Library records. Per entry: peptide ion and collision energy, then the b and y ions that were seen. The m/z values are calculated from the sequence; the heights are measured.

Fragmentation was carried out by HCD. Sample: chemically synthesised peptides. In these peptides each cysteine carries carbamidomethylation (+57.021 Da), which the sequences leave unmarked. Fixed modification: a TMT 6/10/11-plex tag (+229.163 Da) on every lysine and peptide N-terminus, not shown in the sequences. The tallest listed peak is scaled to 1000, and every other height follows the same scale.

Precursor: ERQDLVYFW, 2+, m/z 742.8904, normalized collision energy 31
mz = 205.097; relInt = 250; id = y1
mz = 352.166; relInt = 320; id = y2
mz = 359.213; relInt = 30; id = b1
mz = 379.703; relInt = 500; id = b4^2
mz = 436.245; relInt = 240; id = b5^2
mz = 485.780; relInt = 500; id = b6^2
mz = 515.229; relInt = 20; id = y3
mz = 515.314; relInt = 20; id = b2
mz = 567.311; relInt = 1000; id = b7^2
mz = 640.845; relInt = 640; id = b8^2
mz = 758.399; relInt = 230; id = b4
mz = 871.484; relInt = 180; id = b5
mz = 970.552; relInt = 400; id = b6
mz = 1126.568; relInt = 10; id = y8
mz = 1133.615; relInt = 450; id = b7
mz = 1280.684; relInt = 140; id = b8

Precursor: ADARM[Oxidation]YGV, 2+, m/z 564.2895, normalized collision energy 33
mz = 118.086; relInt = 30; id = y1
mz = 175.108; relInt = 120; id = y2
mz = 301.207; relInt = 80; id = b1
mz = 322.190; relInt = 210; id = b4^2
mz = 338.171; relInt = 60; id = y3
mz = 395.708; relInt = 70; id = b5^2
mz = 416.234; relInt = 1000; id = b2
mz = 477.239; relInt = 40; id = b6^2
mz = 485.206; relInt = 10; id = y4
mz = 487.271; relInt = 50; id = b3
mz = 505.750; relInt = 80; id = b7^2
mz = 643.372; relInt = 30; id = b4
mz = 712.345; relInt = 200; id = y6
mz = 827.372; relInt = 10; id = y7

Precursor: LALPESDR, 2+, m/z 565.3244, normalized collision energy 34
mz = 175.119; relInt = 1000; id = y1
mz = 290.146; relInt = 30; id = y2
mz = 343.254; relInt = 340; id = b1
mz = 377.178; relInt = 400; id = y3
mz = 414.291; relInt = 440; id = b2
mz = 527.375; relInt = 800; id = b3
mz = 603.273; relInt = 240; id = y5
mz = 624.428; relInt = 10; id = b4
mz = 716.357; relInt = 90; id = y6
mz = 753.471; relInt = 220; id = b5
mz = 787.394; relInt = 230; id = y7
mz = 840.503; relInt = 40; id = b6
mz = 955.530; relInt = 240; id = b7

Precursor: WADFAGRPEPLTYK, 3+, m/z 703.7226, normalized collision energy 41
mz = 376.276; relInt = 580; id = y1
mz = 416.250; relInt = 340; id = b1
mz = 425.765; relInt = 40; id = y5^2
mz = 487.287; relInt = 200; id = b2
mz = 517.274; relInt = 120; id = b7^2
mz = 539.339; relInt = 390; id = y2
mz = 565.801; relInt = 30; id = b8^2
mz = 602.314; relInt = 1000; id = b3
mz = 630.322; relInt = 170; id = b9^2
mz = 640.387; relInt = 480; id = y3
mz = 645.374; relInt = 20; id = y9^2
mz = 678.849; relInt = 10; id = b10^2
mz = 680.893; relInt = 20; id = y10^2
mz = 735.391; relInt = 10; id = b11^2
mz = 749.382; relInt = 330; id = b4
mz = 753.471; relInt = 120; id = y4
mz = 754.427; relInt = 260; id = y11^2
mz = 785.914; relInt = 20; id = b12^2
mz = 811.941; relInt = 30; id = y12^2
mz = 820.419; relInt = 180; id = b5
mz = 847.459; relInt = 90; id = y13^2
mz = 850.524; relInt = 490; id = y5
mz = 867.446; relInt = 10; id = b13^2
mz = 877.441; relInt = 180; id = b6
mz = 1033.542; relInt = 20; id = b7
mz = 1076.619; relInt = 160; id = y7
mz = 1259.637; relInt = 10; id = b9